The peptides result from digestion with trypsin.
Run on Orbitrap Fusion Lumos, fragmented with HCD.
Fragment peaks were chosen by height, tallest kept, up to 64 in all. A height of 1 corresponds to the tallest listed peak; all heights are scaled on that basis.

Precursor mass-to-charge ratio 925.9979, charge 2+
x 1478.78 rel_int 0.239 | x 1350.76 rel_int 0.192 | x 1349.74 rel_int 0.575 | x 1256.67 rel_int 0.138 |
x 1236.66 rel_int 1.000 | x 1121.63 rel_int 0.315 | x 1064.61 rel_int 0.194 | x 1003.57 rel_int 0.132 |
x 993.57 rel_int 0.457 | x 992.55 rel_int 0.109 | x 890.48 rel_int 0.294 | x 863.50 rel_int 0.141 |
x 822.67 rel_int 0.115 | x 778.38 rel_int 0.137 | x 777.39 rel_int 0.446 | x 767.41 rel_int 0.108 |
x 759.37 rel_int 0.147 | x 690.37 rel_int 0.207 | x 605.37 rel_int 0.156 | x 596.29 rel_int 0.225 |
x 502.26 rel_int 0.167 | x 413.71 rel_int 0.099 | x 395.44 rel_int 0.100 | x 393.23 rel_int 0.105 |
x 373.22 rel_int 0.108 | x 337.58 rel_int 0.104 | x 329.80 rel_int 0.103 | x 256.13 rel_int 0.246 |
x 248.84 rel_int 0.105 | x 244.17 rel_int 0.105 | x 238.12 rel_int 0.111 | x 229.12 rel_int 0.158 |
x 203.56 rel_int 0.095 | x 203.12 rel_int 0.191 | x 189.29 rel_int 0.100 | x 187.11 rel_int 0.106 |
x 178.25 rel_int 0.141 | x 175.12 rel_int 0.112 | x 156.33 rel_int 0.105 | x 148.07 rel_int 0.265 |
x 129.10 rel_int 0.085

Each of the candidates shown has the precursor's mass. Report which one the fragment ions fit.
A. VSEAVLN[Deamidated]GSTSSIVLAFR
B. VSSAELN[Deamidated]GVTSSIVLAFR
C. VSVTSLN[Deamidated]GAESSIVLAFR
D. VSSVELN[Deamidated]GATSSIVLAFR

D

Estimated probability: 99%
Identified fragments: y1 175.12, y3 393.23, y5 605.37, y9 993.57, y10 1064.61, y11 1121.63, y12 1236.66, y13 1349.74, y14 1478.78, b2 187.11, b3-H2O 256.13, int(VE) 229.12